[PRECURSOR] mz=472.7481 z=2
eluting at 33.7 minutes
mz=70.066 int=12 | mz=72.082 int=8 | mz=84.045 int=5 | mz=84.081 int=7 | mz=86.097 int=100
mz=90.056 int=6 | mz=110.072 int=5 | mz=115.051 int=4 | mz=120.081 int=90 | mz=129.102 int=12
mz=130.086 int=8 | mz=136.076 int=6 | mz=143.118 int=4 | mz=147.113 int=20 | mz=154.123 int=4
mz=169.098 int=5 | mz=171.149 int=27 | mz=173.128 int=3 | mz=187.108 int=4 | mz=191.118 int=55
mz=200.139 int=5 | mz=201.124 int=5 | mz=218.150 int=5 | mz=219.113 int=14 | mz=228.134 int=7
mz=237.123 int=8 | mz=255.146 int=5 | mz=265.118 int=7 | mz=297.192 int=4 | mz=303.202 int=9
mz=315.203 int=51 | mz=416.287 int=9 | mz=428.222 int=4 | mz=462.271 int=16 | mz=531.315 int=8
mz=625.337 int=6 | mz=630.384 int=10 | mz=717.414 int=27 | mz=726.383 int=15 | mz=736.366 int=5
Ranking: {"AFTYFPAK": 0.99}
Elemental formula: C48H65N9O11
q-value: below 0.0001
From protein: Lipoprotein (MXAN_7023, Q1CWT7)
Protein positions: 618-625
Protein's organism: Myxococcus xanthus
Precursor neutral mass: 943.482 Da
Residues whose order the peaks leave open: A1-F2
Identified fragments: 147.113: y1 +K | 218.150: y2 +A | 315.203: y3 +P | 462.271: y4 +F | 625.337: y5 +Y | 726.383: y6 +T | 219.113: b2 +AF | 129.102: y1-H2O | 130.086: y1-NH3 | 200.139: y2-H2O | 201.124: y2-NH3 | 297.192: y3-H2O | 428.222: y7-H2O++ | 191.118: a2 | 169.098: int. PA | 237.123: int. TY-CO | 265.118: int. TY | 70.066: imm P | 84.081: imm K-NH3 | 120.081: imm F | 136.076: imm Y
Probably co-isolated: GGLSVDIGVK (2+), giving 115.051: b2 | 228.134: b3 | 303.202: y3 | 416.287: y4 | 531.315: y5 | 630.384: y6 | 717.414: y7

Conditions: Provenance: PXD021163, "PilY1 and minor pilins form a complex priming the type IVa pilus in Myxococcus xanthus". Organism: Myxococcus xanthus DK 1622. Experimental condition: strain: DK1622 derivative. Proteins were proteolysed with trypsin. The mass spectrometer used for acquisition was Q Exactive.